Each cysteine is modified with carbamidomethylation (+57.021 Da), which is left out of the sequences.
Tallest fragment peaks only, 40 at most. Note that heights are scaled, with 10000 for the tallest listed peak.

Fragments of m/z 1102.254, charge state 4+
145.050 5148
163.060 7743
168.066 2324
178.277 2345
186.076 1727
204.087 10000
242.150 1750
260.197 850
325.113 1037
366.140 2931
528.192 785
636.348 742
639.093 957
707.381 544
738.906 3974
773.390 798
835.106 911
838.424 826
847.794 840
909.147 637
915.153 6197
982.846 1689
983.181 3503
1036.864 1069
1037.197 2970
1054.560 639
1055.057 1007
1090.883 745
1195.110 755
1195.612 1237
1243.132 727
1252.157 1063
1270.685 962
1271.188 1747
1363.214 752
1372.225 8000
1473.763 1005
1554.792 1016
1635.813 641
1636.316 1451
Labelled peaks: y2 +LK = 260.20 | b2 +LQ = 242.15 | b6 = 636.35 | b7 +A = 707.38 | b8 +M = 838.42 | ox HexNAc-2H2O = 168.07 | ox HexNAc-H2O = 186.08 | ox HexNAc = 204.09 | ox HexHexNAc = 366.14 | ox Hex2HexNAc = 528.19 | Y1^3 = 915.15 | Y2^3 = 982.85 | Y3^3 = 1036.86 | Y4^3 = 1090.88 | Y0^2 = 1270.69 | Y1^2 = 1372.23 | Y2^2 = 1473.76 | Y3^2 = 1554.79 | Y4^2 = 1635.81 | Y2^3 M+1 = 983.18 | Y3^3 M+1 = 1037.20 | Y0^2 M+1 = 1271.19 | Y4^2 M+1 = 1636.32
Proposed peptides:
1. LQLSGHAMPRLAVTN[+1864.6342]TTMTGTVLK via the M+1 peak, highly likely, 90%
Molecular formula: C179H306N34O88S2
Share of listed intensity explained: 64%
Bond coverage: 5 of 23
Species: Homo sapiens
Observed mass: 4404.987 Da (M+1 peak)

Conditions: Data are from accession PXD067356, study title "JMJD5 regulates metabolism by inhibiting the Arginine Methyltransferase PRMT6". Species listed for the study: Homo sapiens and Mus musculus. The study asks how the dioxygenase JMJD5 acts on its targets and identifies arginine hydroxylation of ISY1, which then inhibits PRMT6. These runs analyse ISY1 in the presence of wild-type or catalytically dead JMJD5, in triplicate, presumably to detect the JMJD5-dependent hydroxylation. Sample details: genotype: JMJD5 catalytically dead mutant. The proteins underwent trypsin digestion. Acquired on Orbitrap Fusion Lumos with HCD.